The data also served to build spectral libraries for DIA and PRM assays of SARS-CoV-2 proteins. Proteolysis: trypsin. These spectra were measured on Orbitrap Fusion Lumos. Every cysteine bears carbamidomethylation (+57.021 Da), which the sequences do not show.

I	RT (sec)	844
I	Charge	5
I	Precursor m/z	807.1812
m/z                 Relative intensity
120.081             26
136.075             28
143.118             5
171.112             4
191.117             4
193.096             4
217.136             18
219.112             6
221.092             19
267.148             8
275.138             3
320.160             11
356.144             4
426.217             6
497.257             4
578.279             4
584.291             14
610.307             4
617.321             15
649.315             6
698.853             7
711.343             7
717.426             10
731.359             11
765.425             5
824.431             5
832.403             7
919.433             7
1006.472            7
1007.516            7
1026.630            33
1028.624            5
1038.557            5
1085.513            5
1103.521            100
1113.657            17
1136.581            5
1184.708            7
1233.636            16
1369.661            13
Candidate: YGVFFDDDYDYLQHLKEPSGPSELIPSSTFSAHNR
Confidence in the match: 0.90
Formula: C183H259N45O59
Error: +1.2 ppm
Bonds covered: 10 of 34
Measured neutral mass: 4030.870 Da
Ion assignments: 120.081 = immonium F, 136.075 = immonium Y, 193.096 = a2, 221.092 = b2, 320.160 = b3, 426.217 = y3, 497.257 = y4, 584.291 = y5, 731.359 = y6, 832.403 = y7, 919.433 = y8, 1006.472 = y9, 1085.513 = y10-H2O, 1103.521 = y10